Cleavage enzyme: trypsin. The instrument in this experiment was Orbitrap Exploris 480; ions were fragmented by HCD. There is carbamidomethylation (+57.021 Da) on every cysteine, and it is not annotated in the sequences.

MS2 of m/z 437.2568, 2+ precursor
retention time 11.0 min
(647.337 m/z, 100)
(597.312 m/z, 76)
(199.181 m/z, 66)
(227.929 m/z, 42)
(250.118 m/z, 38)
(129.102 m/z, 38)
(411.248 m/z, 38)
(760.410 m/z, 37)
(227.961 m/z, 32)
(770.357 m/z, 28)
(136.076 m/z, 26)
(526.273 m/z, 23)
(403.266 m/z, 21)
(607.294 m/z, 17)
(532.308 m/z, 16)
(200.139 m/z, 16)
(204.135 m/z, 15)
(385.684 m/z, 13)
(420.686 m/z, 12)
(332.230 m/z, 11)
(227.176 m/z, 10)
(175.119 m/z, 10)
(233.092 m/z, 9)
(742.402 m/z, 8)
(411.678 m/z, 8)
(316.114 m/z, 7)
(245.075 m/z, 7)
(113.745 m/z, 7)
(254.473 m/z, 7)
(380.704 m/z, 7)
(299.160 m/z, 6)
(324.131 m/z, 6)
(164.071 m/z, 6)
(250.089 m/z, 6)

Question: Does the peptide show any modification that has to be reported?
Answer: None to report.

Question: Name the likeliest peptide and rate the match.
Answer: LIDEAKGK
Certainty: 98%
Other candidates: none

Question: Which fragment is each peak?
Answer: 204.14 y2; 332.23 y3; 403.27 y4; 532.31 y5; 647.34 y6; 227.18 b2; 129.10 y1-H2O; 199.18 a2; 316.11 DEA internal

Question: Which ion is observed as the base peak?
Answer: The peak at m/z 647.337 comes from y6, that is, the last 6 residues (DEAKGK), charge 1+.